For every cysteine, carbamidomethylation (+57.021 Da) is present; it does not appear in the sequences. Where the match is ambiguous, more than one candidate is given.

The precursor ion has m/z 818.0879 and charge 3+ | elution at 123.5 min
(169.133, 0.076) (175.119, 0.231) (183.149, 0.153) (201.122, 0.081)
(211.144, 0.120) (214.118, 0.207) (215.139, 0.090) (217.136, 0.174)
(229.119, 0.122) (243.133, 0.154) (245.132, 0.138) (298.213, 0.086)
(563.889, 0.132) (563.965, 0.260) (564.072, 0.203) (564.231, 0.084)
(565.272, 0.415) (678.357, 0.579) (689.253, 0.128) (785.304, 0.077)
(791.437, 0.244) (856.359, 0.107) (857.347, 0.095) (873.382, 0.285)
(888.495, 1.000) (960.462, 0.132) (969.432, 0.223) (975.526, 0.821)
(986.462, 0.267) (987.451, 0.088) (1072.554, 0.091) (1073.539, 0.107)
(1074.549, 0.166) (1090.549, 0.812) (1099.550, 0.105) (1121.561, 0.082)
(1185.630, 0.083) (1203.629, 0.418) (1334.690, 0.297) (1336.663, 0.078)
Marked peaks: 175.119 y1, 183.149 int. PI-CO, 201.122 int. DI-CO, 211.144 int. PI, 214.118 b2, 229.119 int. DI, 298.213 int. IAL, 565.272 y4, 678.357 y5, 689.253 b6, 785.304 b7-NH3, 791.437 y6, 856.359 b8-NH3, 873.382 b8, 888.495 y7, 969.432 b9-NH3, 975.526 y8, 986.462 b9, 1072.554 y9-H2O, 1073.539 y9-NH3, 1074.549 y9-NH3 13C, 1090.549 y9, 1099.550 b10, 1185.630 y10-H2O, 1203.629 y10
Best match: VNMDNDIALLM[Oxidation]LDSPIIFNER isolated at M+3 (90%)
Elemental formula: C106H173N27O35S2
Bond coverage: 13 of 20
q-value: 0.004
Order taken from the database: V1-N2, M3-D6, I7-A8, F18-E20

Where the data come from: Derived from Ovis aries. Conditions of this sample: strain: hair sheep. Digestion of the proteins employed trypsin. MS instrument: Q Exactive Plus.